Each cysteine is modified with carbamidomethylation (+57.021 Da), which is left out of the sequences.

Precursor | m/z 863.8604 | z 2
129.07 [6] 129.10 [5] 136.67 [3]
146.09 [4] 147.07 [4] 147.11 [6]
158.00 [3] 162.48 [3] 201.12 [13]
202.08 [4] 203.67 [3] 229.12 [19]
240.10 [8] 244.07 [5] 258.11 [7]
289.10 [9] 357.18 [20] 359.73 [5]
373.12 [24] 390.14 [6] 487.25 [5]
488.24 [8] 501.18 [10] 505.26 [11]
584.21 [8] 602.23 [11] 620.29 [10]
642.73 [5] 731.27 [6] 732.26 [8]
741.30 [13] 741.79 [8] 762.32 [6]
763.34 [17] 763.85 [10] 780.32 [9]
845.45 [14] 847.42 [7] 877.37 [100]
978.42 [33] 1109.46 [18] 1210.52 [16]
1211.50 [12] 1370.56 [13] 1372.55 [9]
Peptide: VEQCTMTPCDQTEK
Assignment confidence: very high
Molecular formula: C67H111N19O28S3 | Mass error: +3.1 ppm
Identified fragments:
ion	m/z
y1	147.11
y4	505.26
y5	620.29
y6	780.32
y7	877.37
y8	978.42
y9	1109.46
y10	1210.52
b2	229.12
b3	357.18
y1-H2O	129.10
y4-H2O	487.25
y4-NH3	488.24
y6-H2O	762.32
y12-NH3^2	741.30
b6-NH3	732.26
a2	201.12
int EQ-H2O	240.10
int EQ	258.11
int QC	289.10
int PCD	373.12
int QCT	390.14
int PCDQ	501.18
int PCDQT	602.23
int PCDQTE	731.27

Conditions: The proteins were cleaved with trypsin. Fragmentation = HCD.